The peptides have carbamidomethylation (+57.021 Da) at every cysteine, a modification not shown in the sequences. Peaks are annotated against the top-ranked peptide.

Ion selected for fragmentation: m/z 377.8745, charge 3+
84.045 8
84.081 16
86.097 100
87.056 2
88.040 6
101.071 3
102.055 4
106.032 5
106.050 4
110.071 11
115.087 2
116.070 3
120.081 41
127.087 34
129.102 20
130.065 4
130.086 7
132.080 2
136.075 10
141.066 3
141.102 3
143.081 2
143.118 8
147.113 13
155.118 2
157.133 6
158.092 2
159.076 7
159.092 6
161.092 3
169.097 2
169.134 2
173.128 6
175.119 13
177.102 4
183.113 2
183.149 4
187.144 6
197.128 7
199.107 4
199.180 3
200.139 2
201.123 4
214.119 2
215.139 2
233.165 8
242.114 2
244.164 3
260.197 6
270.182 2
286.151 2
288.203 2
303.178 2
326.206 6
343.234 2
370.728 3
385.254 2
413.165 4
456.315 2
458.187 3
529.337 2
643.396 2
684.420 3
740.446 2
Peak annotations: 147.113 is y1, 129.102 is y1-H2O, 130.086 is y1-NH3, 183.149 is a2, 84.045 is immonium E-H2O, 84.081 is immonium K-NH3, 86.097 is immonium L/I, 87.056 is immonium N, 102.055 is immonium E, 120.081 is immonium F
Assignment: IPPFSLESNK
Probability: 40%
Alternatives: KESVRNAEAK (5%)
The fragments do not clearly separate these candidates.

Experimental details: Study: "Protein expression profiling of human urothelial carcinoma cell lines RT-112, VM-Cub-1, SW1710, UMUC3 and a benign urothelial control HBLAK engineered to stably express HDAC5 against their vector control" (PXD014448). Sample from Homo sapiens. Proteolysis: trypsin. Fragmentation was carried out by HCD, with Q Exactive as the instrument.